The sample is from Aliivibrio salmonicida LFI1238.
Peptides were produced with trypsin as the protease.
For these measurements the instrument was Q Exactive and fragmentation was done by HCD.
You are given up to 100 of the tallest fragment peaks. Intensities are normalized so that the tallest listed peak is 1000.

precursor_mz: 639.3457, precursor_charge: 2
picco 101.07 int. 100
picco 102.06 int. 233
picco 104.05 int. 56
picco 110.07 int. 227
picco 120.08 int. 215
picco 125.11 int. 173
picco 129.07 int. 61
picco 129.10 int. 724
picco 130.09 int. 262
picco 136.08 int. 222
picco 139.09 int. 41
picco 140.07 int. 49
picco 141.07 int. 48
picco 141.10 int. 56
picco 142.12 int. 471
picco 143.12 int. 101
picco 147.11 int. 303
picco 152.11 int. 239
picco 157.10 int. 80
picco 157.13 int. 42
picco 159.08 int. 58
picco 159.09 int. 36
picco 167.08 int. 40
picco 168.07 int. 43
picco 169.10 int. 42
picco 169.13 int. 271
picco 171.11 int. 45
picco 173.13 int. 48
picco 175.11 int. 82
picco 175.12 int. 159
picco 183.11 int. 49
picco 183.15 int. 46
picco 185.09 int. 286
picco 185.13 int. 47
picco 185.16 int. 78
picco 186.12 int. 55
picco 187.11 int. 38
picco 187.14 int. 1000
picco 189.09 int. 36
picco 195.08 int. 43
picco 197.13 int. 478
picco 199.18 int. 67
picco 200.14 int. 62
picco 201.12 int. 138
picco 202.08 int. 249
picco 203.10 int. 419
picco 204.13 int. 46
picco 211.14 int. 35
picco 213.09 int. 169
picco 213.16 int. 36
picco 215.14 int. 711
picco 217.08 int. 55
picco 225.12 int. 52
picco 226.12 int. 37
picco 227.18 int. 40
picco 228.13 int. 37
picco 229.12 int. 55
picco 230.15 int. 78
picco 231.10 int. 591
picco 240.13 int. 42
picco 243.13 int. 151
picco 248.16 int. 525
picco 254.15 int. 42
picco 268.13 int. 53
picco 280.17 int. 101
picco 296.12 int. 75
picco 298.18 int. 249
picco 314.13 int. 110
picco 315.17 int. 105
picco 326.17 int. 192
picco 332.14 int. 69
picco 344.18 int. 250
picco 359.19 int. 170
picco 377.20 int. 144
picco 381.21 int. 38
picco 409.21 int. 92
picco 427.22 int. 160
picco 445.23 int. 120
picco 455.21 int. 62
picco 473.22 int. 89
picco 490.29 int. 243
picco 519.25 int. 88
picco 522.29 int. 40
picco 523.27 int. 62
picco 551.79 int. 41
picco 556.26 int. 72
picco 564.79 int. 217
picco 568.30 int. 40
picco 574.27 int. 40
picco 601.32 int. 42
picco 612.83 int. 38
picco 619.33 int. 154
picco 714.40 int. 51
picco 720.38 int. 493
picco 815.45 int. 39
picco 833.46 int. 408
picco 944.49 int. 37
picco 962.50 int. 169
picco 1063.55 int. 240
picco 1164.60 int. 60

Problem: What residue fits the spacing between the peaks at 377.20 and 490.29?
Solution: Delta = 113.09; match: leucine or isoleucine (L/I) (residue mass 113.08).

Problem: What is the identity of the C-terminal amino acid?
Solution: That is lysine (K).

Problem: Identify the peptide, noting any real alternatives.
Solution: LTTELTELETK (confidence 99%)

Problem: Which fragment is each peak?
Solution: 102.06 = E immonium, 129.10 = y1-H2O, 130.09 = y1-NH3, 147.11 = y1, 175.11 = int. TT-CO, 185.09 = int. TT-H2O, 187.14 = a2, 197.13 = b2-H2O, 203.10 = int. TT, 213.09 = int. TE-H2O, 215.14 = b2, 225.12 = int. EL-H2O, 230.15 = y2-H2O, 231.10 = int. TE, 243.13 = int. EL, 248.16 = y2, 298.18 = b3-H2O, 314.13 = int. TTE-H2O, 326.17 = int. TEL-H2O, 332.14 = int. TTE, 344.18 = int. TEL, 359.19 = y3-H2O, 377.20 = y3, 427.22 = b4-H2O, 445.23 = b4, 473.22 = int. ELTE, 490.29 = y4, 523.27 = y9-H2O²⁺, 601.32 = y5-H2O, 619.33 = y5, 720.38 = y6, 815.45 = y7-H2O, 833.46 = y7, 944.49 = y8-H2O, 962.50 = y8, 1063.55 = y9, 1164.60 = y10